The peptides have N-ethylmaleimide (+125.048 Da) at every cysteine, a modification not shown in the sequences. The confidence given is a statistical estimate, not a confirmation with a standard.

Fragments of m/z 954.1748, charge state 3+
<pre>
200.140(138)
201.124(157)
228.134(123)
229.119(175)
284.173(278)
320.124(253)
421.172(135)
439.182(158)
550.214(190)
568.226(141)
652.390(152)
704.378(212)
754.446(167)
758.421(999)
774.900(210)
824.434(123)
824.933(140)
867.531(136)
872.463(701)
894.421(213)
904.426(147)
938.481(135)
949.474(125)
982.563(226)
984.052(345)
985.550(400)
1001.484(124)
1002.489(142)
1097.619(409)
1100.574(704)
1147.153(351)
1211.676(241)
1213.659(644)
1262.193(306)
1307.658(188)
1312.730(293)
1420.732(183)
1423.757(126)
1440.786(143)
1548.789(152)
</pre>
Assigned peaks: 284.173 y2, 758.421 y6, 872.463 y7, 985.550 y8, 1100.574 y9, 1213.659 y10, 1312.730 y11, 1440.786 y12, 984.052 y17++, 1097.619 y19++, 1147.153 y20++, 1211.676 y21++, 1262.193 y22++, 439.182 b4, 568.226 b5, 894.421 b8, 1307.658 b12, 1420.732 b13, 1548.789 b14, 774.900 b14++, 824.434 b15++, 938.481 b17++, 1423.757 y12-NH3, 320.124 b3-H2O, 421.172 b4-H2O, 550.214 b5-H2O, 200.140 int. NI-CO, 201.124 int. EV-CO, 228.134 int. NI, 229.119 int. EV, 824.933 b15++ M+1
Potential peptides:
#1 SSYTEVNIGLKDIQVLDLNPYTIHK - very strong, 99%
Calculated monoisotopic mass: 2859.5018 Da; Explained intensity: 86%; Source protein: Intermembrane lipid transfer protein Vps13 (Vps13, A1Z713); Position in protein: 1134-1158; Stretches of unproven order: S1-Y3, N7-I8, G9-D12, P20-I23, H24-K25

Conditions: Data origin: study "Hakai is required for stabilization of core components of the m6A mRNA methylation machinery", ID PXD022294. The sample originates from Drosophila melanogaster. The sample: strain: S2R+; material: cells; genotype: control knockdown (lacZ dsRNA). The peptides result from digestion with trypsin. Acquisition details: instrument Q Exactive Plus, fragmentation HCD.